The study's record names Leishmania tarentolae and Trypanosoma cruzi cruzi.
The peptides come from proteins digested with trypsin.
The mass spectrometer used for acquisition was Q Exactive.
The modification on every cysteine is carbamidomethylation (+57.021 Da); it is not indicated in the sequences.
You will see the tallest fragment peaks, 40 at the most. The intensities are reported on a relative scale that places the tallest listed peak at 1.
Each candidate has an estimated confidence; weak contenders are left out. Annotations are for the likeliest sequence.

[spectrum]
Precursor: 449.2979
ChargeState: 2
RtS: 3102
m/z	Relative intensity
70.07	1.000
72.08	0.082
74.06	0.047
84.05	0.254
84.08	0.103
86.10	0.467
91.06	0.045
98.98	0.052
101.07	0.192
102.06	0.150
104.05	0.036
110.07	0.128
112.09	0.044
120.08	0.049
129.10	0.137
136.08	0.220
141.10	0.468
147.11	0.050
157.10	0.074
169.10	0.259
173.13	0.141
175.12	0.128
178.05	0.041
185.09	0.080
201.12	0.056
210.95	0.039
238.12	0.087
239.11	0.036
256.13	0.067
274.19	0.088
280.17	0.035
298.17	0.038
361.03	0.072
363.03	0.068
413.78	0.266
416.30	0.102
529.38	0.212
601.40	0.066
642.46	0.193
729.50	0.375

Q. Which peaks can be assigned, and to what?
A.
imm. P: 70.07
imm. K-NH3: 84.08
imm. L/I: 86.10
imm. R-NH3: 112.09
y1-H2O: 129.10
a2: 141.10
y1: 147.11
int PS-CO: 157.10
b2: 169.10
int SL-CO: 173.13
int PS: 185.09
int SL: 201.12
b3-H2O: 238.12
b3: 256.13
int PSL-H2O: 280.17
int PSL: 298.17
y7^2: 413.78
y3: 416.30
y4: 529.38
y5: 642.46
y6: 729.50

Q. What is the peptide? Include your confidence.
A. {"APSLLLRK": "99%"}

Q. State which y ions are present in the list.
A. y1, y3, y4, y5, y6 and y7.